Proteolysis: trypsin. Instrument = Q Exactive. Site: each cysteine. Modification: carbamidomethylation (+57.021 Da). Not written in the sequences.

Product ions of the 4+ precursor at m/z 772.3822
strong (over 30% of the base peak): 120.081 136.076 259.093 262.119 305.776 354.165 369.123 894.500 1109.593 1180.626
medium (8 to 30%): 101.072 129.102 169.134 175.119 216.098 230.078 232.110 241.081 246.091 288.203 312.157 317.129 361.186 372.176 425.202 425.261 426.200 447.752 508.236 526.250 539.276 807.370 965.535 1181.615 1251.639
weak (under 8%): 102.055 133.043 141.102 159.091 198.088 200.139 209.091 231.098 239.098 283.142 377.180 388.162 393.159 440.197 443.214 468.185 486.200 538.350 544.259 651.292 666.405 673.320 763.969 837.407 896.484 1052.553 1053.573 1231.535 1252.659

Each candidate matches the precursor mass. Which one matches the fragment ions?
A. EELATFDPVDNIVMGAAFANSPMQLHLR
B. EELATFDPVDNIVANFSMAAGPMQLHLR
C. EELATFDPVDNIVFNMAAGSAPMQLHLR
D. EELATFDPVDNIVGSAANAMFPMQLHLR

C (EELATFDPVDNIVFNMAAGSAPMQLHLR).

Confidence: 0.99
What each peak is: y1 (175.119) | y2 (288.203) | y3 (425.261) | y4 (538.350) | y5 (666.405) | y7 (894.500) | y7^2+ (447.752) | y8 (965.535) | y10 (1109.593) | y11 (1180.626) | b2 (259.093) | b3 (372.176) | b4 (443.214) | b5 (544.259) | b11 (1231.535) | b2-H2O (241.081) | b3-H2O (354.165) | b4-H2O (425.202) | b5-H2O (526.250) | b6-H2O (673.320) | a1 (102.055) | a2 (231.098) | AGS-H2O internal (198.088) | AGS internal (216.098) | DN internal (230.078) | NM internal (246.091) | FN internal (262.119) | DPV internal (312.157) | NMA internal (317.129) | VFN internal (361.186) | NMAA internal (388.162) | FNM internal (393.159) | PVDN internal (426.200) | Q immonium (101.072) | F immonium (120.081)